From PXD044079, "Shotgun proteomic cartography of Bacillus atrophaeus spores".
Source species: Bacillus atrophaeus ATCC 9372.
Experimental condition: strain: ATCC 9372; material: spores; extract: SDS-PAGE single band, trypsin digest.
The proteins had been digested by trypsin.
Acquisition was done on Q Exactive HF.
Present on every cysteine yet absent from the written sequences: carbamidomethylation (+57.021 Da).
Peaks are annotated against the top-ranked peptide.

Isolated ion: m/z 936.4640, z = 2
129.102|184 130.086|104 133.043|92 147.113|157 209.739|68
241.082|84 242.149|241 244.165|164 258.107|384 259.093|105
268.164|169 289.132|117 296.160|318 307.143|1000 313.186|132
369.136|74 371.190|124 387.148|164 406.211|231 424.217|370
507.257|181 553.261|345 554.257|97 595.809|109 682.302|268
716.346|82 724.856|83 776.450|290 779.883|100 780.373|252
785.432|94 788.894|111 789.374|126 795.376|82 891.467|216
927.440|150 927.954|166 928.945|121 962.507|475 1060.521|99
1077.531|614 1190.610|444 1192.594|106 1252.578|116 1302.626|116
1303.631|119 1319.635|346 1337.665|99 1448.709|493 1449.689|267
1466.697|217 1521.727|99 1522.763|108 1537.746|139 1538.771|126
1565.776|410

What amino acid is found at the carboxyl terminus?
Residue: lysine (K).

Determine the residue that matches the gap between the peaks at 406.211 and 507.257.
They sit 101.046 apart, and that matches threonine (T) (residue mass 101.048).

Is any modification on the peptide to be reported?
Yes, namely cyclisation to pyroglutamate on the N-terminus.

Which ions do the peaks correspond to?
y_1 +K 147.113, y_2 +C 307.143, y_3 +V 406.211, y_4 +T 507.257, y_6 +RI 776.450, y_7 +D 891.467, y_8 +A 962.507, y_9 +D 1077.531, y_10 +I 1190.610, y_10++ 595.809, y_12 +EE 1448.709, y_12++ 724.856, b_3 +[-17.0265]-QAI 296.160, b_4 +Q 424.217, b_5 +E 553.261, b_6 +E 682.302, b_7 +I 795.376, b_11 1252.578, b_13 +IT 1466.697, b_14 +V 1565.776, y_1-H2O 129.102, y_1-NH3 130.086, y_2-H2O 289.132, y_11-NH3 1302.626, y_12-NH3++ 716.346, y_13-H2O++ 779.883, y_13-NH3++ 780.373, b_13-NH3 1449.689, a_3 268.164, p-NH3++ 927.954, internal EE-H2O 241.082, internal IQ 242.149, internal QE 258.107, internal EE 259.093, internal AIQ 313.186, internal QEE-H2O 369.136, internal IQE 371.190, internal QEE 387.148, imm. C(cam) 133.043, y_11-NH3 13C 1303.631

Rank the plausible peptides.
[-17.0265]-QAIQEEIDADRITVCK
How sure: secure, 99%